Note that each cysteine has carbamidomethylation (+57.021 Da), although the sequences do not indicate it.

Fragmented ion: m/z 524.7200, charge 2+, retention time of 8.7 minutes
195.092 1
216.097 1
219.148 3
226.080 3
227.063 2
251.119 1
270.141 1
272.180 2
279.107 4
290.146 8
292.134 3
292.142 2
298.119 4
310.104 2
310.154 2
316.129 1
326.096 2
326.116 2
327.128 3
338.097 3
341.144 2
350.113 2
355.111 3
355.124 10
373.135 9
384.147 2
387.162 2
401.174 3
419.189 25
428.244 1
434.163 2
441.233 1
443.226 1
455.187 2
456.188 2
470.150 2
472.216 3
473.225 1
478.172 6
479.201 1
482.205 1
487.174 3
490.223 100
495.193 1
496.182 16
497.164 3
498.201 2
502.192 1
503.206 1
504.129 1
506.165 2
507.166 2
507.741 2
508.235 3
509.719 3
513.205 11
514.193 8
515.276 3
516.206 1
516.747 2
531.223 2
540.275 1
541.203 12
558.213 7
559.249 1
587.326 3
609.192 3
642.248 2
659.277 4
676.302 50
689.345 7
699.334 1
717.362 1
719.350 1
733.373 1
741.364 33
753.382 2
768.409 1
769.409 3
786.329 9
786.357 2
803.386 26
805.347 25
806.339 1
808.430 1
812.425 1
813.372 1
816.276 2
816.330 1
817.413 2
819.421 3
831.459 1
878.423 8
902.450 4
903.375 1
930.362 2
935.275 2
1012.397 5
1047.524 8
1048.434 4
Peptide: ENEWAEDR
Conf.: high, 99%
Precursor mass error: -0.3 ppm | Matched intensity: 49% | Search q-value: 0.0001 | Source protein: Suppressor of kinetochore protein 1 (SKP1, P52286) | Precursor neutral mass: 1047.425 Da | Stretches of unproven order: E1-N2, D7-R8
Fragment annotation:
290.146 y2
419.189 y3
490.223 y4
676.302 y5
805.347 y6
373.135 b3
401.174 y3-H2O
472.216 y4-H2O
659.277 y5-NH3
226.080 b2-H2O
227.063 b2-NH3
355.124 b3-H2O
541.203 b4-H2O
216.097 a2
516.206 precursor-NH3^2+
1048.434 precursor
298.119 internal-EW-H2O
316.129 internal-EW
502.192 internal-WAED

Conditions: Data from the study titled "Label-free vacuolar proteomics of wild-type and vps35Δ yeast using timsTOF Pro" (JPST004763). Source organism: Saccharomyces cerevisiae. Vacuoles were isolated from wild-type and vps35 deletion Saccharomyces cerevisiae grown to stationary phase and analysed by label-free proteomics. The aim was to identify retromer cargoes that accumulate in vacuoles when the retromer subunit Vps35 is missing. Isolated vacuoles digested with the iST kit; label-free DDA-PASEF on a timsTOF Pro; searched against UniProt yeast with PEAKS Studio X at 1% FDR. Experimental condition: strain: BY4741; material: isolated vacuoles; genotype: vps35 deletion; time: stationary phase. Cleavage enzyme: trypsin. What were the spectra measured on? timsTOF Pro.